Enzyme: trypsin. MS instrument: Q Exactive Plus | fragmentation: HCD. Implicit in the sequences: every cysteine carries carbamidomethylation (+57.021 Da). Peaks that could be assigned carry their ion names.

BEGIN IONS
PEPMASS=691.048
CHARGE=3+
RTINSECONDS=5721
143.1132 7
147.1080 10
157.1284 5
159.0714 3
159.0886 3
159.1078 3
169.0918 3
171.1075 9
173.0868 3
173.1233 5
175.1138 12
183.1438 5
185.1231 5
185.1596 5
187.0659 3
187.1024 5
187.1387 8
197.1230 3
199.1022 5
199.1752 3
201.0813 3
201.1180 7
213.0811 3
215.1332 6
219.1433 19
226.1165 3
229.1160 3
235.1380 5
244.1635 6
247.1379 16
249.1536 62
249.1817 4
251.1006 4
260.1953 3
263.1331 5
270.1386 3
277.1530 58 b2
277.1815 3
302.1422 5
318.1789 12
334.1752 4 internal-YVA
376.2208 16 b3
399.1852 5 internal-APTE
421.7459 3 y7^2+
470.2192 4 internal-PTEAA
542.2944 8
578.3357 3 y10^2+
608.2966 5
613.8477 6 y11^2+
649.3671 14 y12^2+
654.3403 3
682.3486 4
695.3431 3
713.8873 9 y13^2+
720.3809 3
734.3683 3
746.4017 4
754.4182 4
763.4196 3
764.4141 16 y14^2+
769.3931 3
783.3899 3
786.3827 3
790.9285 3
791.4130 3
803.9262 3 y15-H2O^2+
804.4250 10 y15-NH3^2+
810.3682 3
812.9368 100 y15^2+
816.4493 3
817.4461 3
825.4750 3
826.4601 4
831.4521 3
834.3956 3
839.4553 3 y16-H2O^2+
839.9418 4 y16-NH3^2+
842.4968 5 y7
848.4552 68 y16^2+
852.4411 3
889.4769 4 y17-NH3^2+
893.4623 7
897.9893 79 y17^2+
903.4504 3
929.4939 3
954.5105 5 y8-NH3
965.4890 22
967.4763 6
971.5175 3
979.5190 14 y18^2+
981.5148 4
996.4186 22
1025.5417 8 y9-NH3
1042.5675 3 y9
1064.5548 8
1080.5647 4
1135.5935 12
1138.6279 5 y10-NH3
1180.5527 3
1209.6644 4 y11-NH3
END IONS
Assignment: LYVAPTEAALAEAQQRIAR
Reliability: very strong, 99%
Molecular formula: C91H151N27O28; Explained intensity: 50%; Backbone bonds with an ion: 11 of 18; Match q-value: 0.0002; Neutral mass: 2070.122 Da